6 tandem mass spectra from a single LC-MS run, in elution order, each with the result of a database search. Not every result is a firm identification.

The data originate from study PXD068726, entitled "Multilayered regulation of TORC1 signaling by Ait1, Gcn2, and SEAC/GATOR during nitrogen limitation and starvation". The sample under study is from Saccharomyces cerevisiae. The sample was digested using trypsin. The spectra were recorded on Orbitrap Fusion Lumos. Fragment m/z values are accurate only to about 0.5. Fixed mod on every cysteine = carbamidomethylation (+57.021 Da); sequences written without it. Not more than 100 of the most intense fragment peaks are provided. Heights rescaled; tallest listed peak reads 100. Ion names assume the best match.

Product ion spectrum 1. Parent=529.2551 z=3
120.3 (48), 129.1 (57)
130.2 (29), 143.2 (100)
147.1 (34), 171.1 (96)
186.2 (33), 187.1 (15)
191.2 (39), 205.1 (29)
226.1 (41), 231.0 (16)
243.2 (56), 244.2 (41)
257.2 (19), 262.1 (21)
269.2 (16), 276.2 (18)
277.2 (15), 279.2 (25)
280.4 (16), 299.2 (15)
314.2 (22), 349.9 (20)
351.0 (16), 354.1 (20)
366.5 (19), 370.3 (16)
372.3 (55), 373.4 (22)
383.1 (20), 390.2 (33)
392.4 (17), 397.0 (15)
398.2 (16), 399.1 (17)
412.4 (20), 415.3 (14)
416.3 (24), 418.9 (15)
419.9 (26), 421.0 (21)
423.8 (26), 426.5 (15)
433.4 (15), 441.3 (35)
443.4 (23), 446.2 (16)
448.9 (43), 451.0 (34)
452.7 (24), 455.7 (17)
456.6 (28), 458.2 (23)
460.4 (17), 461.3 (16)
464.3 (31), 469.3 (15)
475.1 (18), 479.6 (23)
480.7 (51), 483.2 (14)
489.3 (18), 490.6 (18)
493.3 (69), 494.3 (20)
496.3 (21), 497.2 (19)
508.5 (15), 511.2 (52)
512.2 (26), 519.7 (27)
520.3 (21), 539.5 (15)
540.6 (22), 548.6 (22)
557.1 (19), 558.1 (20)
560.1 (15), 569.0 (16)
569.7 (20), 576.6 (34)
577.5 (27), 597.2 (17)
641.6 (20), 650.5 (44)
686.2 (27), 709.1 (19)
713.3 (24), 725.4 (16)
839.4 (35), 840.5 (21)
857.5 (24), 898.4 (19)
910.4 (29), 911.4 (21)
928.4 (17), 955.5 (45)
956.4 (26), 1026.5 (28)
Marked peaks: 147.1 y1 +K | 372.3 y3 +PK | 713.3 y6 +SSS[Phospho] | 898.4 y8 +GQ | 955.5 y9 +G | 1026.5 y10 +A | 171.1 b2 +VA | 480.7 b11^2 | 129.1 y1-H2O | 257.2 y2-H2O | 441.3 y4-H3PO4 | 143.2 a2 | 120.3 imm F | 956.4 y9 isotope
Rank 1: VAFGGQAGGQSSS[Phospho]PKK - 85% / VAFGGQAGGQSS[Phospho]SPKK - 5% / VAFGGQAGGQS[Phospho]SSPKK - 5%
Calculated monoisotopic mass: 1584.7297 Da | Error: +8.7 ppm | Intensity explained: 24% | Bonds covered: 8 of 15 | Measured neutral mass: 1584.743 Da

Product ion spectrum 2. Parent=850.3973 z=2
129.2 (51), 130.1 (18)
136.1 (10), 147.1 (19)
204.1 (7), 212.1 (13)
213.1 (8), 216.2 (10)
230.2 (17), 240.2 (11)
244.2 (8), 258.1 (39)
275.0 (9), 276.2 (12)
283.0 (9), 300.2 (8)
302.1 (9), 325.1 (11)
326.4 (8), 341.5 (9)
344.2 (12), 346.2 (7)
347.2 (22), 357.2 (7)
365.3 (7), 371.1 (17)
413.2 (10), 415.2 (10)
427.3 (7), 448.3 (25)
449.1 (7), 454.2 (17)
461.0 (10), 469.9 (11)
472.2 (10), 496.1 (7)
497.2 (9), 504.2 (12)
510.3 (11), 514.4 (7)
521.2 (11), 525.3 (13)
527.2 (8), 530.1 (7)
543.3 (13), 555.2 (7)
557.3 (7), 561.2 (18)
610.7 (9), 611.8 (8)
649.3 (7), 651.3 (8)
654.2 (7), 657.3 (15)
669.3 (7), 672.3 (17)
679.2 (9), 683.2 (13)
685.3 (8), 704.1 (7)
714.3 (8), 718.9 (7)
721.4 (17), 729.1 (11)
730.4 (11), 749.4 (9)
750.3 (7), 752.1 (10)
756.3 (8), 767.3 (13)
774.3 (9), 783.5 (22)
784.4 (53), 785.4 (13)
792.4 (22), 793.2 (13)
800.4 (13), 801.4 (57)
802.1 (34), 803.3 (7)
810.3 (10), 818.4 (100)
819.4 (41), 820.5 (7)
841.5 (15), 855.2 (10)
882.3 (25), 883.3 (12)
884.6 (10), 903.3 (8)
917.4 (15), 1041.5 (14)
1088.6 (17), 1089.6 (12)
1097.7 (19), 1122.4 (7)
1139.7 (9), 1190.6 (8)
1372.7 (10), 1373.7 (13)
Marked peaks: 147.1 y1 +K | 276.2 y2 +E | 347.2 y3 +A | 448.3 y4 +T | 721.4 y6 +CL | 818.4 y7 +P | 917.4 y8 +V | 1088.6 y10 +GN | 230.2 b2 +KT | 344.2 b3 +N | 669.3 b6 +S[Phospho]TG | 882.3 b8 +NV | 129.2 y1-H2O | 800.4 y7-H2O | 1372.7 y13-H3PO4 | 212.1 b2-H2O | 413.2 b4-H3PO4 | 514.4 b5-H3PO4 | 651.3 b6-H2O | 685.3 b7-H3PO4 | 784.4 b8-H3PO4 | 1041.5 b10-H3PO4 | 1122.4 b10-NH3 | 801.4 precursor-H3PO4^2 | 841.5 precursor-H2O^2 | 449.1 y4 isotope | 785.4 b8-H3PO4 isotope | 819.4 y7 isotope | 883.3 b8 isotope | 1089.6 y10 isotope
Rank 1: KTNS[Phospho]TGNVPCLTAEK - 50% / KTNST[Phospho]GNVPCLTAEK - 45%
Measured neutral mass: 1698.780 Da

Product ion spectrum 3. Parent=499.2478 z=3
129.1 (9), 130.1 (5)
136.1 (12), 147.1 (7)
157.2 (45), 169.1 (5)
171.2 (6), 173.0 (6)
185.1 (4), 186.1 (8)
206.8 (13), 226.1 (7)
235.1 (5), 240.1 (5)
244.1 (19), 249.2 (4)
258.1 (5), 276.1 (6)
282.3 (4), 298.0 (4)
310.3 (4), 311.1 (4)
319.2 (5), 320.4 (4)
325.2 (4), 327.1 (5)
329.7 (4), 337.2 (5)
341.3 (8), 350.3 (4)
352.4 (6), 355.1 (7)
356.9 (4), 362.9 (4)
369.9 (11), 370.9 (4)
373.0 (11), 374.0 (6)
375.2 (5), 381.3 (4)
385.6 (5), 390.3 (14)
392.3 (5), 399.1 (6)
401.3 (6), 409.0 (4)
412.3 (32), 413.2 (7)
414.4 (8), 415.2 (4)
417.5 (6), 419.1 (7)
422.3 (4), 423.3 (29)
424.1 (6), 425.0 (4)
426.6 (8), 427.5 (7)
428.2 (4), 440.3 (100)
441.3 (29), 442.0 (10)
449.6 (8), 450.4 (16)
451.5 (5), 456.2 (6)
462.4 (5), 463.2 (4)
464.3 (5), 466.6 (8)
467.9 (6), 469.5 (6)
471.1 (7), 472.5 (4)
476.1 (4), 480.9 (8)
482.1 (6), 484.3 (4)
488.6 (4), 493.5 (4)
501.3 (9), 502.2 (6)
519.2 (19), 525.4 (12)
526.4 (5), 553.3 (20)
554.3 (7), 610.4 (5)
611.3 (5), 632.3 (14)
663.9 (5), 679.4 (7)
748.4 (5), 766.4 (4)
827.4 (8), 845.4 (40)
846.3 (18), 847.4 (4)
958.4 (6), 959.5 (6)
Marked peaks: 147.1 y1 +K | 276.1 y2 +E | 390.3 y3 +N | 519.2 y4 +E | 632.3 y5 +L | 244.1 b2 +RS | 440.3 b4 +PV | 553.3 b5 +I | 610.4 b6 +G | 258.1 y2-H2O | 845.4 y8-H3PO4 | 958.4 y9-H3PO4 | 226.1 b2-H2O | 679.4 b7-H3PO4 | 412.3 a4 | 525.4 a5 | 129.1 a1 or y1-H2O | 423.3 y8-H3PO4^2 or b4-NH3 | 466.6 precursor-H3PO4^3 | 441.3 b4 isotope | 554.3 b5 isotope | 846.3 y8-H3PO4 isotope
Rank 1: RSPVIGS[Phospho]SLENEK - 75% / RSPVIGSS[Phospho]LENEK - 25%
Measured neutral mass: 1494.722 Da

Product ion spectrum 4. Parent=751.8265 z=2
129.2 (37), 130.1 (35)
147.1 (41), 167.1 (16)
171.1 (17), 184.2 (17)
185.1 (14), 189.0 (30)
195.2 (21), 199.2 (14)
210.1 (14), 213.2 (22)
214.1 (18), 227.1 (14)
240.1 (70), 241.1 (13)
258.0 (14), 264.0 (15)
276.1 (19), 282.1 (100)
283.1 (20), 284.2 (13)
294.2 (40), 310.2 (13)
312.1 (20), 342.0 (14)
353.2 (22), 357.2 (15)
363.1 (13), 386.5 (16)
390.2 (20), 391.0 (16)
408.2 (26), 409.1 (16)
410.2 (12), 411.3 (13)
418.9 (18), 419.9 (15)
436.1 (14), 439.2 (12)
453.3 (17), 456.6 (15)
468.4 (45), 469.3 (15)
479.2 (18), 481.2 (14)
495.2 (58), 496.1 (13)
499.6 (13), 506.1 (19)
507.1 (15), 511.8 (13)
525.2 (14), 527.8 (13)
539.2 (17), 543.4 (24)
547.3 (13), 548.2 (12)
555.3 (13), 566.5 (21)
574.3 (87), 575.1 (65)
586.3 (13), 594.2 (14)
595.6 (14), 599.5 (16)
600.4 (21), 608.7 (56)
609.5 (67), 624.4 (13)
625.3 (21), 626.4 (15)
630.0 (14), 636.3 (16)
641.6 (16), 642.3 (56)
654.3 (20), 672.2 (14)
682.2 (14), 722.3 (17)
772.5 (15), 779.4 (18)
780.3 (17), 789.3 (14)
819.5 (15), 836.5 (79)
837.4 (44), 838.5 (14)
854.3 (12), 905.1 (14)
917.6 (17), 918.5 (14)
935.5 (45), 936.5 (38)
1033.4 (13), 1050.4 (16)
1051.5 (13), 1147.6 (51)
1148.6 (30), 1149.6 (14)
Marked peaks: 147.1 y1 +K | 294.2 y2 +F | 408.2 y3 +N | 495.2 y4 +S | 642.3 y5 +F | 779.4 y6 +H | 836.5 y7 +G | 418.9 y7^2 | 935.5 y8 +V | 468.4 y8^2 | 1050.4 y9 +D | 1147.6 y10 +P | 574.3 y10^2 | 189.0 b2 +ST | 129.2 y1-H2O | 625.3 y5-NH3 | 1033.4 y9-NH3 | 171.1 b2-H2O | 258.0 b3-H3PO4 | 390.2 y3-H2O or y6^2 | 496.1 y4 isotope | 837.4 y7 isotope | 1051.5 y9 isotope | 1148.6 y10 isotope
Rank 1: STS[Phospho]PDVGHFSNFK - 98%
Calculated monoisotopic mass: 1501.6239 Da | Error: +9.7 ppm | Intensity explained: 36% | Bonds covered: 11 of 12 | Measured neutral mass: 1501.638 Da

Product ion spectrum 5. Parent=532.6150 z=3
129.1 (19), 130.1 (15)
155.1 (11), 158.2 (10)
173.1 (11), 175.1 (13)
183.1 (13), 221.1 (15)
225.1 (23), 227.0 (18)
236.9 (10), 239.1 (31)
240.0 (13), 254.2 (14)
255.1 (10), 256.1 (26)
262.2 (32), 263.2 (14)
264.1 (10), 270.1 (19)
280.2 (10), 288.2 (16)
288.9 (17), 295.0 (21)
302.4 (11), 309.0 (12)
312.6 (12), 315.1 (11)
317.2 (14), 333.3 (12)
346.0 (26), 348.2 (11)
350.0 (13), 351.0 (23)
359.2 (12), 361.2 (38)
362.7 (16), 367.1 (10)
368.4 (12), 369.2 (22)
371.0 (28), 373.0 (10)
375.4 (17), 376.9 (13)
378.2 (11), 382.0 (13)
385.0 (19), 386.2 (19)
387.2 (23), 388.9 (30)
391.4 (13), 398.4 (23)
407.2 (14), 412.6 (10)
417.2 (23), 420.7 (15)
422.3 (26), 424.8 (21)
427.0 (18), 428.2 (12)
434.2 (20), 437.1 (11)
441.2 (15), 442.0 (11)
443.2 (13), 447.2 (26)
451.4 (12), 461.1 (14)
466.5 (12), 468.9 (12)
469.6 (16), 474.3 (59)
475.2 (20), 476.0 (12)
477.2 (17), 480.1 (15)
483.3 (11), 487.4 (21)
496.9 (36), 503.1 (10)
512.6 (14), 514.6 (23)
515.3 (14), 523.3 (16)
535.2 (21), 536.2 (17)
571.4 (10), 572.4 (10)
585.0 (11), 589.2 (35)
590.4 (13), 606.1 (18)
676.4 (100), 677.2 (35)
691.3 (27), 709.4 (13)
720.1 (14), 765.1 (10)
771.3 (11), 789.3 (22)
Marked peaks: 175.1 y1 +R | 262.2 y2 +S | 361.2 y3 +V | 474.3 y4 +L | 589.2 y5 +D | 676.4 y6 +S | 256.1 b2 +VR | 720.1 b6 | 239.1 b2-NH3 | 475.2 y4 isotope
Rank 1: VRPS[Phospho]LSSLSDLVSR - 50% / VRPSLS[Phospho]SLSDLVSR - 35% / VRPSLSS[Phospho]LSDLVSR - 15%
Measured neutral mass: 1594.823 Da

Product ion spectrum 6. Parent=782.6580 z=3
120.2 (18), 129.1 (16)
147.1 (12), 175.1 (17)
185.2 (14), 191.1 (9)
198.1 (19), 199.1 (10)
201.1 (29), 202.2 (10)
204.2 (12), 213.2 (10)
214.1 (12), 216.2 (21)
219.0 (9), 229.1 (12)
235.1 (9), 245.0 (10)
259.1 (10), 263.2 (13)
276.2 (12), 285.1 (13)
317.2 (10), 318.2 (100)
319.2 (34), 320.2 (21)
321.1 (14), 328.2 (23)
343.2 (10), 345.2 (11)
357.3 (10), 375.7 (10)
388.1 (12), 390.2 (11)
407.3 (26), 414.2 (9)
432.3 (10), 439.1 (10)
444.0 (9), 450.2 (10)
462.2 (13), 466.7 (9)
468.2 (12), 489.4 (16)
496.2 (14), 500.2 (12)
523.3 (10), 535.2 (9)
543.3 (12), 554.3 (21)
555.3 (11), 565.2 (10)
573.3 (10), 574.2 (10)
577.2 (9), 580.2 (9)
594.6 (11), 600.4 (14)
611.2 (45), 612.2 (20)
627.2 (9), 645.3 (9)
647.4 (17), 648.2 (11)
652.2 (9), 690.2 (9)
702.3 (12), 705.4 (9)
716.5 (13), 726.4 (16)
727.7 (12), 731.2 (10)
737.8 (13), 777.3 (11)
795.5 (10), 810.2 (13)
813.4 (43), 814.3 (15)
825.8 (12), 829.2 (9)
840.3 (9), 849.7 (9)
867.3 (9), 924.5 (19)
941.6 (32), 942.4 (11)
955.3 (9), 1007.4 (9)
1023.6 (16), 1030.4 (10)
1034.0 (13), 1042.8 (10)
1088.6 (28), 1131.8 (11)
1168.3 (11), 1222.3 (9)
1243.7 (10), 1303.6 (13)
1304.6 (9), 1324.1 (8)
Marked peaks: 175.1 y1 +R | 276.2 y2 +T | 554.3 y4 +FM | 611.2 y5 +G | 726.4 y6 +D | 813.4 y7 +S | 941.6 y8 +Q | 1088.6 y9 +F | 1303.6 y11 +SQ | 216.2 b3 +GSA | 450.2 b5 +FS | 777.3 b8 +PDD | 198.1 b3-H2O | 345.2 b4-H2O | 407.3 y3 or y7^2 | 120.2 imm F | 612.2 y5 isotope | 814.3 y7 isotope | 942.4 y8 isotope | 1304.6 y11 isotope
Rank 1: GSAFSPDDS[Phospho]VSQFQSDGFMTR - 80% / GSAFS[Phospho]PDDSVSQFQSDGFMTR - 15%
Measured neutral mass: 2344.952 Da